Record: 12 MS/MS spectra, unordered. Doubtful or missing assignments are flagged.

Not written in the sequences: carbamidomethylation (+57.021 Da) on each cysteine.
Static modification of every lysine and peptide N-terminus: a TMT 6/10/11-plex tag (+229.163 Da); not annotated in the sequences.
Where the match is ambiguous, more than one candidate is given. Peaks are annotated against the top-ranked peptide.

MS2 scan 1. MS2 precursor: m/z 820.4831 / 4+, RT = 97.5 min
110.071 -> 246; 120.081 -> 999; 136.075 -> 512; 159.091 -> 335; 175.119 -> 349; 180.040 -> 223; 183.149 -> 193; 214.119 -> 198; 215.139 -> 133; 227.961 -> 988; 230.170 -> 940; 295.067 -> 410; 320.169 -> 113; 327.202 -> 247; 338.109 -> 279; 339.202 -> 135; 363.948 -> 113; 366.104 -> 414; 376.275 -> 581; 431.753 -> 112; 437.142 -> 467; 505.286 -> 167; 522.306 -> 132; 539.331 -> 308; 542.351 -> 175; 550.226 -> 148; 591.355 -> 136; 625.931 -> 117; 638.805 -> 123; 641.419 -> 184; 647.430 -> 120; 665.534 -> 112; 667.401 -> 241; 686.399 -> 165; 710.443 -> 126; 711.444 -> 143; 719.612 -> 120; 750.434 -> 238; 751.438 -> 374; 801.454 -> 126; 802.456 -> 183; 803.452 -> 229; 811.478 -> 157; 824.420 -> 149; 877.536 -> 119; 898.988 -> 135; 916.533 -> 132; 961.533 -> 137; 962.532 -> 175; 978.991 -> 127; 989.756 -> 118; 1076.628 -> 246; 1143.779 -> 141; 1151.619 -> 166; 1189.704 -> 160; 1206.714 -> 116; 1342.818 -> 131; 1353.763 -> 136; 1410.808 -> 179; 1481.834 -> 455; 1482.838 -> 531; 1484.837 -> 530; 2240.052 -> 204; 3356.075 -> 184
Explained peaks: -
Ranking: no confident match

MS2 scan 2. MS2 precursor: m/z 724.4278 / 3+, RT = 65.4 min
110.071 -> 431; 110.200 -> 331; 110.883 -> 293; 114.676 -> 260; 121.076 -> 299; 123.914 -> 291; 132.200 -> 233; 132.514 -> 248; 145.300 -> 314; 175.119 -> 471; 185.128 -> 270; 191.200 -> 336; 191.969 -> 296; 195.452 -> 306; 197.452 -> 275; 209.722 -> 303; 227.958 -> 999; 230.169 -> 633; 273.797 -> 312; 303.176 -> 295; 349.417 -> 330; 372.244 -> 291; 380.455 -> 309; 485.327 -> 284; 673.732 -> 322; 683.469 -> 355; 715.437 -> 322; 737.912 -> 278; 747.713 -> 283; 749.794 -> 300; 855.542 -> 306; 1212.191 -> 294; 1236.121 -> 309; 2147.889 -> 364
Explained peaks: -
Ranking: no peptide assigned

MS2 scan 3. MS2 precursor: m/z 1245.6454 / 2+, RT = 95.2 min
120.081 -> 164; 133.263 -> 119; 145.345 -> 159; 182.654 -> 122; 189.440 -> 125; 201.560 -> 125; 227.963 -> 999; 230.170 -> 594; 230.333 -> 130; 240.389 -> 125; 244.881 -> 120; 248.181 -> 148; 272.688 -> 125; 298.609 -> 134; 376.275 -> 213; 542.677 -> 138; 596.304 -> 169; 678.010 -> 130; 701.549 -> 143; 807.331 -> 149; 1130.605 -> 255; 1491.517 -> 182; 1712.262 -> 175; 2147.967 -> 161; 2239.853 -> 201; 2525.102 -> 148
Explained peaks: -
Ranking: unidentified

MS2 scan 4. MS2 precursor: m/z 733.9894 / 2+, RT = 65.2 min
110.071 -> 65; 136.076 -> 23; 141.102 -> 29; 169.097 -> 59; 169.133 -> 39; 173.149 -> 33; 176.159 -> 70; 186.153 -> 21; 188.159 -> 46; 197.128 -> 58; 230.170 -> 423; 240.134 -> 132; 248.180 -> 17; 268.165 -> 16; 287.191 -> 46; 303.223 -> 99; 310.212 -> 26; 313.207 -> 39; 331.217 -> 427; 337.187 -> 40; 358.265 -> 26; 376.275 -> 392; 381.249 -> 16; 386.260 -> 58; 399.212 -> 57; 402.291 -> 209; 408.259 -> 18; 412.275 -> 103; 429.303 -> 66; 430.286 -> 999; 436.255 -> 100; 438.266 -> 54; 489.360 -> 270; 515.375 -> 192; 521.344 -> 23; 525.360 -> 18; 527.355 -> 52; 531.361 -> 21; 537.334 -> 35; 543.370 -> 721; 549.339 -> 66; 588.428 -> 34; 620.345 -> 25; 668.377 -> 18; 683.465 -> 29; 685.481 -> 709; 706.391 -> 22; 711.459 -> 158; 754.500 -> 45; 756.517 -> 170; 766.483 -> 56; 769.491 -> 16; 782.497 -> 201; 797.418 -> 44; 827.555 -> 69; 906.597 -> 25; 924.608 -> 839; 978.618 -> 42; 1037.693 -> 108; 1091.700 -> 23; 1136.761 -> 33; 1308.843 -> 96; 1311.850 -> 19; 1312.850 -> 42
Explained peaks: 141.102 (internal PA-CO); 169.097 (internal PA); 169.133 (internal PV-CO); 197.128 (internal PV); 230.170 (cleaved tag); 240.134 (internal PAA); 268.165 (internal APV); 303.223 (a1); 310.212 (internal VIP); 331.217 (b1); 337.187 (internal PAAP); 358.265 (y1-H2O); 376.275 (y1); 381.249 (internal VIPA); 402.291 (a2); 412.275 (b2-H2O); 430.286 (b2); 436.255 (internal PAAPV); 489.360 (y2); 515.375 (a3); 525.360 (b3-H2O); 543.370 (b3); 549.339 (internal PAAPVL); 588.428 (y3); 683.465 (a5); 685.481 (y4); 711.459 (b5); 754.500 (a6); 756.517 (y5); 782.497 (b6); 827.555 (y6); 924.608 (y7); 978.618 (b8); 1037.693 (y8); 1091.700 (b9); 1136.761 (y9)
Ranking:
1) TVIPAAPVLK [50%]
2) TVIPAAPVIK [50%]

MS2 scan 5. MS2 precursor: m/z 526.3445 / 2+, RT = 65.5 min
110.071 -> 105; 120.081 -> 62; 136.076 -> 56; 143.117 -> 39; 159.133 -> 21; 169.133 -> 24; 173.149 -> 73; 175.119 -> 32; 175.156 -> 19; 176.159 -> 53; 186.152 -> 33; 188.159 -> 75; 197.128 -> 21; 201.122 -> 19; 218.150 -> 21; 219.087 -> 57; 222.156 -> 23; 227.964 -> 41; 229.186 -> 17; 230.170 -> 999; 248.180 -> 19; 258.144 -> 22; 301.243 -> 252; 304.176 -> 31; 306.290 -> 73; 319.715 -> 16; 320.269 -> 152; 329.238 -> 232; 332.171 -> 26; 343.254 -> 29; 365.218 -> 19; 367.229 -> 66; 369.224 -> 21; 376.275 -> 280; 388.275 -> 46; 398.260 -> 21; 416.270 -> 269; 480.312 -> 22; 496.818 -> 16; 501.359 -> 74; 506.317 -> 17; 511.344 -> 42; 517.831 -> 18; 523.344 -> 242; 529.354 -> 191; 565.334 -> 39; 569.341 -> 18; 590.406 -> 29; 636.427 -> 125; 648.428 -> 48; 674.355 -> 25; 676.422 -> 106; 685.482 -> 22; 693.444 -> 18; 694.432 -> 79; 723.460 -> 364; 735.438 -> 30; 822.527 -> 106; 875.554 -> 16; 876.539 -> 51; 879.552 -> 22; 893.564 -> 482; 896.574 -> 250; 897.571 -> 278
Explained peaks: 175.119 (y1); 230.170 (cleaved tag); 301.243 (a1); 329.238 (b1); 517.831 (precursor-NH3++); 523.344 (b3); 636.427 (b4)
Ranking:
1) VPPLQIR [25%]

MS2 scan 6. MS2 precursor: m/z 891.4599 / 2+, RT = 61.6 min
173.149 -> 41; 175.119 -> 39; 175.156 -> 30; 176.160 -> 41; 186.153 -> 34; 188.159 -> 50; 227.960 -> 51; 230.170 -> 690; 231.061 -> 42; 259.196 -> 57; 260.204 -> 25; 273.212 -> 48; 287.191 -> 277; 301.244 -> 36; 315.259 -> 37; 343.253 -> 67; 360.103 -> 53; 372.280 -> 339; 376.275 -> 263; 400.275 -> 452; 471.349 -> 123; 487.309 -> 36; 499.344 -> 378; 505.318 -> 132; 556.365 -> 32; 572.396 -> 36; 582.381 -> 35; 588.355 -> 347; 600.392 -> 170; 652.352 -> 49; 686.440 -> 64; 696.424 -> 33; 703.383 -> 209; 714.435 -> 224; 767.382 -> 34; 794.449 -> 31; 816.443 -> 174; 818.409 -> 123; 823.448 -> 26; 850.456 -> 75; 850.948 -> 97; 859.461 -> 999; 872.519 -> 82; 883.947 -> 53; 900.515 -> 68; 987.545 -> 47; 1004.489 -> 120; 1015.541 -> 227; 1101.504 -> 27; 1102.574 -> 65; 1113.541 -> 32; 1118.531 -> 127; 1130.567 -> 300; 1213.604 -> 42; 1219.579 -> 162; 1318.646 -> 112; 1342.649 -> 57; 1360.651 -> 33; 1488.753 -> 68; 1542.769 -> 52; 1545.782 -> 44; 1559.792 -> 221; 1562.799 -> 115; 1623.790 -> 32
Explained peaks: -
Ranking: no reliable match

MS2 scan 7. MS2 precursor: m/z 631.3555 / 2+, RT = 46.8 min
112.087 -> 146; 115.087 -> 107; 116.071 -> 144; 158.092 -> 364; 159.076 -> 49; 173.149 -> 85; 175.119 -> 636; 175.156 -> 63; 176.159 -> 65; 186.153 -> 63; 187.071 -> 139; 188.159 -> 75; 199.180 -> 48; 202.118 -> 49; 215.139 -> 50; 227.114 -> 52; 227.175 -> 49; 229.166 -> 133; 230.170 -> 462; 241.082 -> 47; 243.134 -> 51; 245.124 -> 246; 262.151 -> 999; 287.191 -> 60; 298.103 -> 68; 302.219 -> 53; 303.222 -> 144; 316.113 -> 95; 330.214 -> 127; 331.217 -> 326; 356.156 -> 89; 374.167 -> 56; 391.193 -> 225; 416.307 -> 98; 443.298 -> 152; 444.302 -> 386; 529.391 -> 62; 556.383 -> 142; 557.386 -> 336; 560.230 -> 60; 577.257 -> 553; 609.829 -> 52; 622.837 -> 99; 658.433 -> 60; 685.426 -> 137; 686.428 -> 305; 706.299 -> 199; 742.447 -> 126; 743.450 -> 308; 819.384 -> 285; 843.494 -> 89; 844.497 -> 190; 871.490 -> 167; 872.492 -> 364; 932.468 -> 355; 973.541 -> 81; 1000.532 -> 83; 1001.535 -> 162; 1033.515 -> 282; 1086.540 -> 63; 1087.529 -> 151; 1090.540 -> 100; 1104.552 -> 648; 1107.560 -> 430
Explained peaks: -
Ranking: unassigned

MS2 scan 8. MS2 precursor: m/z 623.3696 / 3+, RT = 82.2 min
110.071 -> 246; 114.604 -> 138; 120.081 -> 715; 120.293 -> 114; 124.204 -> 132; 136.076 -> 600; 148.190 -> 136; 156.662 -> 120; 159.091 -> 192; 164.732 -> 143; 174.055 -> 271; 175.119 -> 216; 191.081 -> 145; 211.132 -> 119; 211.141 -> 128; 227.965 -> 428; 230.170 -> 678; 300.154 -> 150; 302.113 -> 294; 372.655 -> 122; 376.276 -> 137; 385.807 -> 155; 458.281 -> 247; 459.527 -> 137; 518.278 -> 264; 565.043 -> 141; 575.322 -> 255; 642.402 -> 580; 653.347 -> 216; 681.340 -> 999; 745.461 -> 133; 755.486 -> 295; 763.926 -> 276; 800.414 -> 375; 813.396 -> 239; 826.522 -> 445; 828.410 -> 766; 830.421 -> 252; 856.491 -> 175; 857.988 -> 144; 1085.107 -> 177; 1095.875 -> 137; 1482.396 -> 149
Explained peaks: 175.119 (y1); 230.170 (cleaved tag); 458.281 (b2); 642.402 (b4); 755.486 (b5); 813.396 (y7-NH3); 826.522 (b6); 830.421 (y7)
Ranking:
1) IDIALALVSSNNRPR [90%]

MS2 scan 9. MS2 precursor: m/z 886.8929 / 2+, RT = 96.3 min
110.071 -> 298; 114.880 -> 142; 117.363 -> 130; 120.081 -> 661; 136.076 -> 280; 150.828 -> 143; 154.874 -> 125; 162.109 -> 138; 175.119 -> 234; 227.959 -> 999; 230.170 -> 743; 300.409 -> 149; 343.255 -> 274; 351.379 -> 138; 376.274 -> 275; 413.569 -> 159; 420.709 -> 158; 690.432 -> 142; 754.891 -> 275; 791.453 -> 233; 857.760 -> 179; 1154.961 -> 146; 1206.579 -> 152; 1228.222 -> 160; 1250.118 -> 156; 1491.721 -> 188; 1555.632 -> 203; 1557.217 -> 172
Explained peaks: -
Ranking: no reliable match

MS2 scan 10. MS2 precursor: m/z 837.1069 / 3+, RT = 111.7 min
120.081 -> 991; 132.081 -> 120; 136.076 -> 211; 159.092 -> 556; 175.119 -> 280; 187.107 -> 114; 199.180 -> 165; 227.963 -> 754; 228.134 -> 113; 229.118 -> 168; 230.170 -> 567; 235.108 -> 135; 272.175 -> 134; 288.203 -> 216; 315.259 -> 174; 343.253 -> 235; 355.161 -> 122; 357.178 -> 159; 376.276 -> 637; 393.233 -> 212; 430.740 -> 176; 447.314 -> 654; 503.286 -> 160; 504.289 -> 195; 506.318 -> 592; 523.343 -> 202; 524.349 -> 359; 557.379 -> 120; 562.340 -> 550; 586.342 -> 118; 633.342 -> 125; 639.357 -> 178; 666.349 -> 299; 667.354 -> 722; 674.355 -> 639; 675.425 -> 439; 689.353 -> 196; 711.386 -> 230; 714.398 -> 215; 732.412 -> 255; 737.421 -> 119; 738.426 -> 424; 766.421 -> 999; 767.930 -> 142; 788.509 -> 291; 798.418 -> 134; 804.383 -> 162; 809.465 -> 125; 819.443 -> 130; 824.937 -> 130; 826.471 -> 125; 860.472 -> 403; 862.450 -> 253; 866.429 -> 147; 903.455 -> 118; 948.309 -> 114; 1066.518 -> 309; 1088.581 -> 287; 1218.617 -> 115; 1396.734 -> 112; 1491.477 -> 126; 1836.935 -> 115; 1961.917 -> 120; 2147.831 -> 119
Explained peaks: 120.081 (imm F); 136.076 (imm Y); 175.119 (y1); 230.170 (cleaved tag); 288.203 (y2); 586.342 (b3); 689.353 (y6); 714.398 (b4); 804.383 (y7); 824.937 (y14++); 903.455 (y8); 1066.518 (y9)
Ranking:
1) NLEQFLENLIYVDSQGEIR [75%]

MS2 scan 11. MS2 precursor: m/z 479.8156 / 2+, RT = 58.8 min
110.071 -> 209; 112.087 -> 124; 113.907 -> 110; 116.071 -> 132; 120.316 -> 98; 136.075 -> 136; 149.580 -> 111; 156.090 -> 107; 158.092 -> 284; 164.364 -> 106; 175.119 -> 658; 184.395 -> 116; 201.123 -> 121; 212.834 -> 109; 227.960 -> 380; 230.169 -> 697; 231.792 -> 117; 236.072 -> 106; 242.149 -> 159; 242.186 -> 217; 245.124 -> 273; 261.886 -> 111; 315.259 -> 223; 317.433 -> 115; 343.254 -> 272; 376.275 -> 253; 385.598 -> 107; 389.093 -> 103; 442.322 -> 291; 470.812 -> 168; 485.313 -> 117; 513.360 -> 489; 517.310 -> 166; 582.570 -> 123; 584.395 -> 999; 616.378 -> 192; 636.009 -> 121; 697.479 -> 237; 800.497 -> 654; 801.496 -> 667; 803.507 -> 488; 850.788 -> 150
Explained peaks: 112.087 (imm R-NH3); 158.092 (y1-NH3); 175.119 (y1); 201.123 (internal LS); 230.169 (cleaved tag); 242.149 (internal VAA); 245.124 (y2-NH3); 315.259 (a1); 343.254 (b1); 442.322 (b2); 470.812 (precursor-H2O++); 513.360 (b3); 517.310 (y5); 584.395 (b4); 616.378 (y6); 697.479 (b5)
Ranking:
1) LVAALSR [85%]

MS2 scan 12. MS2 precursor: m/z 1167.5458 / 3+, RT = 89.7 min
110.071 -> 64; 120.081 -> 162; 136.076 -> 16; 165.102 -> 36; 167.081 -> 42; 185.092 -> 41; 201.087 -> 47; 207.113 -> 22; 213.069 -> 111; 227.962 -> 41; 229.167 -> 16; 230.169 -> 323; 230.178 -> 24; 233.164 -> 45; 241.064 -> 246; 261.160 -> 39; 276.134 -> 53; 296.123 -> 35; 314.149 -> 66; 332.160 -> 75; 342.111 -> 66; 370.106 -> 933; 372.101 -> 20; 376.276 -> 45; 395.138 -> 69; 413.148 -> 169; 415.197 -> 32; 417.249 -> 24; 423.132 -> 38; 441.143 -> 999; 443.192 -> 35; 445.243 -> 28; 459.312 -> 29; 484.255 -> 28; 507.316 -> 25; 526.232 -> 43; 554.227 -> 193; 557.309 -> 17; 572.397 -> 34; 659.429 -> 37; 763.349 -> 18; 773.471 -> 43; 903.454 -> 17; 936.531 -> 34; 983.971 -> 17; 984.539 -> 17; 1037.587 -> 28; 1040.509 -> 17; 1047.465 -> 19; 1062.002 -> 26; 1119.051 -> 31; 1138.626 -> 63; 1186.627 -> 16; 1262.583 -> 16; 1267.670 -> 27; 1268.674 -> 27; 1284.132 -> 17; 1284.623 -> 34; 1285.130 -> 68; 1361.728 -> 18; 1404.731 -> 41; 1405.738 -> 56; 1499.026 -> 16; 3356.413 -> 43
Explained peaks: -
Ranking: no reliable match

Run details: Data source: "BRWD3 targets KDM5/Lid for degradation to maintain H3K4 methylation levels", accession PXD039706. Sample origin: Drosophila melanogaster. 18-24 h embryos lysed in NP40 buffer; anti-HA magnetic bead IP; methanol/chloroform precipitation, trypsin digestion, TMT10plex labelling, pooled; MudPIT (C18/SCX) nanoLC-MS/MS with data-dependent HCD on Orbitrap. Experimental condition: material: embryos; time: 18-24 h after egg laying; extract: anti-HA immunoprecipitation; mixed conditions: BRWD3-HA IP and Oregon-R control IP, 3 replicates each. Proteins were cut into peptides with trypsin. Spectra were acquired by HCD fragmentation; the instrument was Orbitrap Fusion.